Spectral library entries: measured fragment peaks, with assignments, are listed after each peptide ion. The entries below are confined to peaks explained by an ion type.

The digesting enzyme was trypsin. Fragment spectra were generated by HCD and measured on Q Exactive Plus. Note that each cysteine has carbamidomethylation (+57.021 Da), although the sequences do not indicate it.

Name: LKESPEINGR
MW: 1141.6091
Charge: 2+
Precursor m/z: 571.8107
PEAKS
158.093|1% y1-NH3
175.119|6% y1
225.159|3% b2-NH3
227.102|2% internal PE
232.142|1% y2
240.134|5% internal KE-H2O
242.187|13% b2
258.144|1% internal KE
327.168|1% internal KES-H2O
343.184|4% y6^2
345.177|2% internal KES
346.184|4% y3
353.220|4% b3-H2O
371.228|14% b3
458.261|4% b4
459.269|9% y4
506.266|1% y9-H2O^2
506.760|4% y9-NH3^2
515.271|20% y9^2
562.812|1% prec-H2O^2
588.312|4% y5
668.337|2% y6-NH3
685.363|52% y6
754.385|2% y7-H2O
755.378|2% y7-NH3
772.395|60% y7
883.426|16% y8-H2O
884.418|6% y8-NH3
901.437|100% y8
1029.524|2% y9
//
How sure: 99%